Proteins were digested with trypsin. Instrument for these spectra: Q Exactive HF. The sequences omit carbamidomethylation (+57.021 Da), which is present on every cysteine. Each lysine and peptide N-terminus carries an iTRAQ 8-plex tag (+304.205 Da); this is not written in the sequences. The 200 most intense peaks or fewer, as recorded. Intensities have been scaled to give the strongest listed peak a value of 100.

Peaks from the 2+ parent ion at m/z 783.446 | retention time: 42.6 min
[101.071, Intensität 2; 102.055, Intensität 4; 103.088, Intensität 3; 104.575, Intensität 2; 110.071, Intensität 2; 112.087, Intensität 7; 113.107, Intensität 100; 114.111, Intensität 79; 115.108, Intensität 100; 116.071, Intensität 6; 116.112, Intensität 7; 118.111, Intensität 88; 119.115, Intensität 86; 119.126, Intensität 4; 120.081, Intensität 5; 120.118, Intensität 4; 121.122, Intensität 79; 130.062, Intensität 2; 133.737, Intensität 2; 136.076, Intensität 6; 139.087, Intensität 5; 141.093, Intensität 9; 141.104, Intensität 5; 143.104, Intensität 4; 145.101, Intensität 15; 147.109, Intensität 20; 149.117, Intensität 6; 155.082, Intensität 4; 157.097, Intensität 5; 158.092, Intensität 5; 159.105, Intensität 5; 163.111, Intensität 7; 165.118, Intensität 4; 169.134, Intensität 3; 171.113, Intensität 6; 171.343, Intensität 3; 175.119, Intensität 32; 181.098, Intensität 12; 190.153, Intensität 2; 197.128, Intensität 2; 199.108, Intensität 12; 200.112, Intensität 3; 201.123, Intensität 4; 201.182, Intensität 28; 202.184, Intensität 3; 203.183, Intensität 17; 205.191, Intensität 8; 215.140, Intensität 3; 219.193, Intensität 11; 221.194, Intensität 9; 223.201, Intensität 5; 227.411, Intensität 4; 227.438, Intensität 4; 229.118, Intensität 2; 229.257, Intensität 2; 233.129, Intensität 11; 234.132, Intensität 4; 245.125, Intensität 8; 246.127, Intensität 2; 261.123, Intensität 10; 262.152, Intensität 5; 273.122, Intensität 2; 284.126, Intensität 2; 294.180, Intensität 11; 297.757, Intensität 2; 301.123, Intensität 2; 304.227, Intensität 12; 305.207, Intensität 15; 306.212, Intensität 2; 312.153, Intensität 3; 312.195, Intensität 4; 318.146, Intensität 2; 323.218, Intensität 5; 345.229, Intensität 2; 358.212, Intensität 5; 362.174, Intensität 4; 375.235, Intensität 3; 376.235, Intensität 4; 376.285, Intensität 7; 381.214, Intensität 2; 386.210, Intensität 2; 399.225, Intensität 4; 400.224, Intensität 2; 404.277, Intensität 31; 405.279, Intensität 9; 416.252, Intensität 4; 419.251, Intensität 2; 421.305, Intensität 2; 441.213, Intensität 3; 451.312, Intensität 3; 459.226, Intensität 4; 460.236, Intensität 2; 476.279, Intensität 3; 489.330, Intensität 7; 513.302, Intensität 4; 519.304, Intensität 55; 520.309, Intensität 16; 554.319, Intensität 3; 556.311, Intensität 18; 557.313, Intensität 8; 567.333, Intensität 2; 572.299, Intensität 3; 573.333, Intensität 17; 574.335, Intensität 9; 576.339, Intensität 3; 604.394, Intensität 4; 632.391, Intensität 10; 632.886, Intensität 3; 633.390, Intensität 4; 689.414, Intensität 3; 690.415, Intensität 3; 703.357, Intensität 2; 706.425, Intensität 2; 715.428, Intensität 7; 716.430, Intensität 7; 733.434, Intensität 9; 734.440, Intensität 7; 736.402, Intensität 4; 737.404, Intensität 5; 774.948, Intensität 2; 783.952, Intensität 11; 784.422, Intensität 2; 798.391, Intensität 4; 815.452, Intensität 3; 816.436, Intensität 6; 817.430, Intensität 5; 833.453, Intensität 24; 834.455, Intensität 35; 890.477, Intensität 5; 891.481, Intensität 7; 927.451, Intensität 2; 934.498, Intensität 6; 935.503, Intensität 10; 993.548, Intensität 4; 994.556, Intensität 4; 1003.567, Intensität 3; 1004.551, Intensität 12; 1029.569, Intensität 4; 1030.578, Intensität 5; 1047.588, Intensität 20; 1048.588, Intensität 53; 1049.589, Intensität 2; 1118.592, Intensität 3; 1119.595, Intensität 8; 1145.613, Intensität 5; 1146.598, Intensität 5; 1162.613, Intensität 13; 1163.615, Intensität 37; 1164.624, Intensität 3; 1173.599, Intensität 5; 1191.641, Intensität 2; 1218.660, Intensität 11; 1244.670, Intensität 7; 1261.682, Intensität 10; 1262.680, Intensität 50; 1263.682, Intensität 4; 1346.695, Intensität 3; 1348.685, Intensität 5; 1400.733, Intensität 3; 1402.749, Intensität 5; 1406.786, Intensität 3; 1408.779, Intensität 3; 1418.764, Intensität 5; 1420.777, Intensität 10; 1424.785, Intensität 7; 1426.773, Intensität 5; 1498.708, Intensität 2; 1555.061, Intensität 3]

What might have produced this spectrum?
VDLTPYPTISR (prob. 99%)

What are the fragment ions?
m/z 175.119: y1
m/z 262.152: y2
m/z 375.235: y3
m/z 476.279: y4
m/z 573.333: y5
m/z 736.402: y6
m/z 833.453: y7
m/z 934.498: y8
m/z 1047.588: y9
m/z 1162.613: y10
m/z 404.277: b1
m/z 519.304: b2
m/z 632.391: b3
m/z 733.434: b4
m/z 993.548: b6
m/z 1191.641: b8
m/z 158.092: y1-NH3
m/z 245.125: y2-NH3
m/z 358.212: y3-NH3
m/z 556.311: y5-NH3
m/z 815.452: y7-H2O
m/z 816.436: y7-NH3
m/z 1029.569: y9-H2O
m/z 715.428: b4-H2O
m/z 376.285: a1
m/z 604.394: a3
m/z 362.174: internal TPY
m/z 399.225: internal PTIS
m/z 459.226: internal TPYP
m/z 112.087: imm. R-NH3
m/z 136.076: imm. Y
m/z 113.107: reporter ion
m/z 114.111: reporter ion
m/z 115.108: reporter ion
m/z 116.112: reporter ion
m/z 118.111: reporter ion
m/z 119.115: reporter ion
m/z 120.118: reporter ion
m/z 121.122: reporter ion
m/z 246.127: y2-NH3 13C
m/z 405.279: b1 13C
m/z 520.309: b2 13C
m/z 557.313: y5-NH3 13C
m/z 574.335: y5 13C
m/z 633.390: b3 13C
m/z 734.440: b4 13C
m/z 994.556: b6 13C
m/z 1030.578: y9-H2O 13C

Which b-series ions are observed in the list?
b1, b2, b3, b4, b6 and b8.

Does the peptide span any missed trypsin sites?
The peptide contains none.

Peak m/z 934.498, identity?
At m/z 934.498: y8, corresponding to the last 8 residues (TPYPTISR), charge 1+.